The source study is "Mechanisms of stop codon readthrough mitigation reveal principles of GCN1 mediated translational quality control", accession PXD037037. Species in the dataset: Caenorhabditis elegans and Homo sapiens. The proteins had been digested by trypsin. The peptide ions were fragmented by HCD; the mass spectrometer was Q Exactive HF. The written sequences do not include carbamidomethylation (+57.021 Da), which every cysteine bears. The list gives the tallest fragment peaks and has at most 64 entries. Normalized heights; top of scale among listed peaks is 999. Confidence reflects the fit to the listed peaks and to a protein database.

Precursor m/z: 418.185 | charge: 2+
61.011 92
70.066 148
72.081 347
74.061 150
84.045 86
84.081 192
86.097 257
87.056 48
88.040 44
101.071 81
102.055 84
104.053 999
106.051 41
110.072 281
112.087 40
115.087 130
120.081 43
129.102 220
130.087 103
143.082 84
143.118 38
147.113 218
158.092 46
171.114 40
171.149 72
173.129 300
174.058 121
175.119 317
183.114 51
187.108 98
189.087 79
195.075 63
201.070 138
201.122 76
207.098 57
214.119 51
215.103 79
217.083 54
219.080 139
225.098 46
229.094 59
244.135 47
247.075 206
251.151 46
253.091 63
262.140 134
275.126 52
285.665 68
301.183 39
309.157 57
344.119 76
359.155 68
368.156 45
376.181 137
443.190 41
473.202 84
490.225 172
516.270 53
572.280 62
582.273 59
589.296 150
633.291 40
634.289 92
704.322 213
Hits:
  MDVNNDK | confident
Calculated mass: 834.3542 Da
Explained intensity: 47%
Species: Caenorhabditis elegans
Observed mass: 834.355 Da
Residues the ladder does not order: none
Fragment matches:
  104.053 M immonium
  72.081 V immonium
  129.102 y1-H2O
  147.113 y1
  704.322 y6
  247.075 b2
  84.081 K-NH3 immonium
  490.225 y4
  589.296 y5
  219.080 a2
  376.181 y3
  262.140 y2
  130.087 y1-NH3
  473.202 y4-NH3
  344.119 int(NND)
  359.155 y3-NH3
  87.056 N immonium
  88.040 D immonium
  443.190 int(DVNN)